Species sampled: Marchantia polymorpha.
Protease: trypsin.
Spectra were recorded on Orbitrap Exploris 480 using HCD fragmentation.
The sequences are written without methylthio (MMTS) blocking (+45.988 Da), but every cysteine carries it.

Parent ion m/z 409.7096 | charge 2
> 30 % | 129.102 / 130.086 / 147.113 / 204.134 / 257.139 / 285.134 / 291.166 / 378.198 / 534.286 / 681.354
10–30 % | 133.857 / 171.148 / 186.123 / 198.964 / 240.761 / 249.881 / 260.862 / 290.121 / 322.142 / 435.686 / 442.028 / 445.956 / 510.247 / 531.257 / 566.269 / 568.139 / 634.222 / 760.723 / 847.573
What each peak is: y1 147.113, y2 204.134, y3 291.166, y4 378.198, y6 534.286, y7 681.354, b2 285.134, y1-H2O 129.102, y1-NH3 130.086, y2-H2O 186.123, b5-H2O 510.247, a2 257.139
Sequence: HFGVSSGK [0.99]
Molecular formula: C36H55N11O11
Mass error: -4.4 ppm
Intensity explained: 69%
Bond coverage: 6 of 7
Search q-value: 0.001
Measured neutral mass: 817.405 Da
Order not fixed by the main ion series: G3-V4